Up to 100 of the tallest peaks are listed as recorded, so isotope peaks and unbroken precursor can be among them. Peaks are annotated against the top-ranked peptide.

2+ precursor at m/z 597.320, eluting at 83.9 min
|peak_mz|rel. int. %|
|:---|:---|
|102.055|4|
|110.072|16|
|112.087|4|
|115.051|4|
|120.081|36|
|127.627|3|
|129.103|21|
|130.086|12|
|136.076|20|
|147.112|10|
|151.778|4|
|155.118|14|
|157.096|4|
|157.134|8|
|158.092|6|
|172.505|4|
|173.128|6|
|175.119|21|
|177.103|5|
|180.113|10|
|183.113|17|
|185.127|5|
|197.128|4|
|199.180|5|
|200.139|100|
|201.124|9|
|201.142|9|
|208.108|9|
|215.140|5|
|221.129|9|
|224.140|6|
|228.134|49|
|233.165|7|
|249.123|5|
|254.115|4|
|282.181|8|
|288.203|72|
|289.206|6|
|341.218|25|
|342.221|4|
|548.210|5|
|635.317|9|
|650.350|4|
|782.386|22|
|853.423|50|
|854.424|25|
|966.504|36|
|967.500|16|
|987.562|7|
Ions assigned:
y1 +R: 175.119
y2 +L: 288.203
y5 +TMD: 635.317
y6 +F: 782.386
y7 +A: 853.423
y8 +I: 966.504
b2 +NL: 228.134
b3 +I: 341.218
y1-NH3: 158.092
a2: 200.139
int. IA-CO: 157.134
int. IA: 185.127
int. FT-CO: 221.129
int. FT: 249.123
imm R-NH3: 112.087
imm F: 120.081
a2 iso1: 201.142
y2 iso1: 289.206
b3 iso1: 342.221
y7 iso1: 854.424
y8 iso1: 967.500
Peptide call: NLIAFTMDLR
Certainty: confident, 99%
PTMs: none
Theoretical neutral mass: 1192.6274 Da
Matched intensity: 69%
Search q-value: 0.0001
Source protein: Mediator of RNA polymerase II transcription subunit 16 (MED16, Q9Y2X0)
Residues whose order the peaks leave open: N1-L2, T6-D8

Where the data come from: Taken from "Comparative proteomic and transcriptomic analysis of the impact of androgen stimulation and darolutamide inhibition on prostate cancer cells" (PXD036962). The biological material was derived from Homo sapiens. Recorded for this sample: strain: VCaP; material: prostate cancer cell line. The peptides result from digestion with trypsin. Fragment spectra were generated by HCD and measured on Q Exactive Plus.